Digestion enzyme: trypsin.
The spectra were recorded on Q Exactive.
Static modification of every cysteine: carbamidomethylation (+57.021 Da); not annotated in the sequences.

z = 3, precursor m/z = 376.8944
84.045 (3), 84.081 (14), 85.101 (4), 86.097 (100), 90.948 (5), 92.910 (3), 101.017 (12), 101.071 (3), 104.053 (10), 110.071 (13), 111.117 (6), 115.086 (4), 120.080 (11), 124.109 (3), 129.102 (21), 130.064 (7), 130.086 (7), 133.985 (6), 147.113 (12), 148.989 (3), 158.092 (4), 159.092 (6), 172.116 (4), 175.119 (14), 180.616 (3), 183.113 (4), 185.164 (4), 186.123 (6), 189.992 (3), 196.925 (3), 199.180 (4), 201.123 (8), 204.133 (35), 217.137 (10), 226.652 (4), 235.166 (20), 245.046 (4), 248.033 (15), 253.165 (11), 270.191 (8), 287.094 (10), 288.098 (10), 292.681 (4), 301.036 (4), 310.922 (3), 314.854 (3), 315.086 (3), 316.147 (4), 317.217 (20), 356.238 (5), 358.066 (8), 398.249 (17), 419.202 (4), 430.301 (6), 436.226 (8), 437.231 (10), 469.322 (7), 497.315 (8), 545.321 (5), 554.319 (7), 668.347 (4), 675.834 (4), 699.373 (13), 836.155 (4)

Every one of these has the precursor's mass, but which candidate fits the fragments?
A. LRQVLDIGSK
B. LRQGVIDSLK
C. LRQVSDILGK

The answer is C.

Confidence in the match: almost certain
Marked peaks:
147.113,y1
204.133,y2
317.217,y3
430.301,y4
545.321,y5
270.191,b2
398.249,b3
497.315,b4
292.681,b5(2+)
699.373,b6
129.102,y1-H2O
130.086,y1-NH3
186.123,y2-H2O
253.165,b2-NH3
469.322,a4
316.147,int(SDI)
84.045,imm(Q-NH3)
84.081,imm(K-NH3)
86.097,imm(L/I)
101.071,imm(Q)